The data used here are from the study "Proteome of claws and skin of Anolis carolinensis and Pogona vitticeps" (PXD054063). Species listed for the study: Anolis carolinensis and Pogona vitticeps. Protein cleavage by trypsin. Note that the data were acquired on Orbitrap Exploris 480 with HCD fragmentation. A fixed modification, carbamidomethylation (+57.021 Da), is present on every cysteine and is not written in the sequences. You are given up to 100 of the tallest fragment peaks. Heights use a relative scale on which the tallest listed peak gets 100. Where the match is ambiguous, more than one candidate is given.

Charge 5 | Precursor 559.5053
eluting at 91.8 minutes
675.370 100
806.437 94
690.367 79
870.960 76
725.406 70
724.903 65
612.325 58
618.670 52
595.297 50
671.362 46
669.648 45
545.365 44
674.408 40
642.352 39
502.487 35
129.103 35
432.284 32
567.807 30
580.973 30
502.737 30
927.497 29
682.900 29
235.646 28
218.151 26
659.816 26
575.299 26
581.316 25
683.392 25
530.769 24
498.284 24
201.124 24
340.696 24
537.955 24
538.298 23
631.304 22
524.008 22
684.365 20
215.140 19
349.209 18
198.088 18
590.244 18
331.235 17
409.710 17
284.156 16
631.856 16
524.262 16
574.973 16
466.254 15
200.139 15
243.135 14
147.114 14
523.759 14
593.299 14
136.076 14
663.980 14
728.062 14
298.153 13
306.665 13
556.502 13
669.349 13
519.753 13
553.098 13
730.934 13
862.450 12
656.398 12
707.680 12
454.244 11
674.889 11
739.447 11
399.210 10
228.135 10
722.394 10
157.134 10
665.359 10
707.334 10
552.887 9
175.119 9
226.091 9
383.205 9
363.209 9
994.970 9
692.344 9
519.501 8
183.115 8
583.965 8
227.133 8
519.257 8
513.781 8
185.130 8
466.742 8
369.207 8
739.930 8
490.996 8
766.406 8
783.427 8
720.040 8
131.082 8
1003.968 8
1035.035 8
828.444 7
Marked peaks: 136.076 (imm Y) | 157.134 (internal AL-CO) | 175.119 (y1) | 185.130 (internal AL) | 200.139 (internal QV-CO) | 215.140 (internal LE-CO) | 228.135 (internal QV) | 243.135 (internal LE) | 298.153 (b6-NH3 2+) | 306.665 (b6 2+) | 363.209 (b7 2+) | 383.205 (b8-NH3 2+) | 399.210 (b4) | 454.244 (y8 2+) | 498.284 (b5) | 537.955 (y14 3+) | 567.807 (y10 2+) | 580.973 (y15 3+) | 595.297 (b6-NH3) | 612.325 (b6) | 618.670 (y16 3+) | 631.856 (y11 2+) | 642.352 (y17 3+) | 671.362 (y18 3+) | 675.370 (y12 2+) | 690.367 (y19 3+) | 724.903 (y13 2+) | 725.406 (b7) | 728.062 (y20 3+) | 766.406 (b15 2+) | 806.437 (y14 2+) | 862.450 (y15-NH3 2+) | 870.960 (y15 2+) | 927.497 (y16 2+) | 1035.035 (y19 2+)
Peptide: GGRQVNLGSALEYVSKNIFTRPSGSR (confidence 0.99)
Modified residues: none | Chemical formula: C120H197N39O38 | Mass error: +7.8 ppm | Neutral mass: 2792.490 Da | Order taken from the database: G1-Q4, N17-I18, F19-S25